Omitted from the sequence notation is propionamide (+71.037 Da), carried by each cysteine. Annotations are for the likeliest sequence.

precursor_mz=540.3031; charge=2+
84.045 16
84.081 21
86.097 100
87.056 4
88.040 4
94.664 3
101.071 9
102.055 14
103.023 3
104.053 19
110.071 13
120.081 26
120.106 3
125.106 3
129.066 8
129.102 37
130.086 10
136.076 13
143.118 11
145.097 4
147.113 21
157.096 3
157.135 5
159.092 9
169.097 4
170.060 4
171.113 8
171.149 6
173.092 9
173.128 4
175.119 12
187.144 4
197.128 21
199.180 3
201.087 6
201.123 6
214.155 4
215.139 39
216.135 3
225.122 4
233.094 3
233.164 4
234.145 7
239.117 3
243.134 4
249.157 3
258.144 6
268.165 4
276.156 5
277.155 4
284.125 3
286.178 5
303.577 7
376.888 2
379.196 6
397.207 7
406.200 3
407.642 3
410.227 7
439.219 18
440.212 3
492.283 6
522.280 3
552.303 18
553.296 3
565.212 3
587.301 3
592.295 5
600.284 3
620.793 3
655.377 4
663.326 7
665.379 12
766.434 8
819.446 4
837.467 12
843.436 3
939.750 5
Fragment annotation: {"y1 +K": 147.113, "y2 +E": 276.156, "y3 +Y": 439.219, "y4 +I": 552.303, "y5 +L": 665.379, "y6 +T": 766.434, "y7 +A": 837.467, "b2 +EI": 243.134, "y1-H2O": 129.102, "y1-NH3": 130.086, "y2-H2O": 258.144, "b2-H2O": 225.122, "b4-H2O": 397.207, "a1": 102.055, "a2": 215.139, "a3": 286.178, "internal-AT-CO": 145.097, "internal-AT": 173.092, "internal-IY-CO": 249.157, "internal-IY": 277.155, "internal-IYE": 406.200, "immonium E-H2O": 84.045, "immonium K-NH3": 84.081, "immonium L/I": 86.097, "immonium Y": 136.076}
Peptide matches:
* EIATLIYEK, 0.99
Mods: none
Molecular formula: C50H82N10O16
Monoisotopic mass: 1078.5910 Da
Error: +0.6 ppm
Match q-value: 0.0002
Precursor neutral mass: 1078.592 Da
Order taken from the database: E1-I2

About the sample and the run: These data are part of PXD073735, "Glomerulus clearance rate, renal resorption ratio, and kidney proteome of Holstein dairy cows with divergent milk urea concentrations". Organism: Bos taurus. The proteins underwent trypsin digestion. Data were collected on Q Exactive HF.